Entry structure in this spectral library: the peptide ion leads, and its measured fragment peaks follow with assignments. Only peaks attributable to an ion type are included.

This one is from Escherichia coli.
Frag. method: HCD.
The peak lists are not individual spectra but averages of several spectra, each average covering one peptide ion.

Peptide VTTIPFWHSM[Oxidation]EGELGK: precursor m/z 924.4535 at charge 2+
284.161 ... 1.00 [b3-H2O]
1433.656 ... 0.71 [y12]
717.329 ... 0.55 [y12^2]
1369.656 ... 0.47 [y12-CH4SO]
685.331 ... 0.24 [y12-CH4SO^2]
1003.446 ... 0.16 [y9]
204.135 ... 0.16 [y2]
866.392 ... 0.15 [y8]
147.113 ... 0.14 [y1]
397.248 ... 0.14 [b4-H2O]
302.170 ... 0.14 [b3]
129.102 ... 0.13 [y1-H2O]
939.455 ... 0.12 [y9-CH4SO]
317.219 ... 0.12 [y3]
183.113 ... 0.12 [b2-H2O]
201.124 ... 0.11 [b2]
892.464 ... 0.11 [parent-CH4SO^2]
802.395 ... 0.08 [y8-CH4SO]
1125.527 ... 0.08 [y10-CH4SO]
867.384 ... 0.07 [y8 M+1]
708.324 ... 0.07 [y12-H2O^2]
1415.644 ... 0.06 [y12-H2O]
632.328 ... 0.06 [y6]
130.086 ... 0.06 [y1-NH3]
1336.612 ... 0.06 [y11]
595.261 ... 0.05 [y10^2]
1416.668 ... 0.05 [y12-H2O M+1]
186.124 ... 0.05 [y2-H2O]
568.268 ... 0.05 [internal PFWH]
Certainty: 99%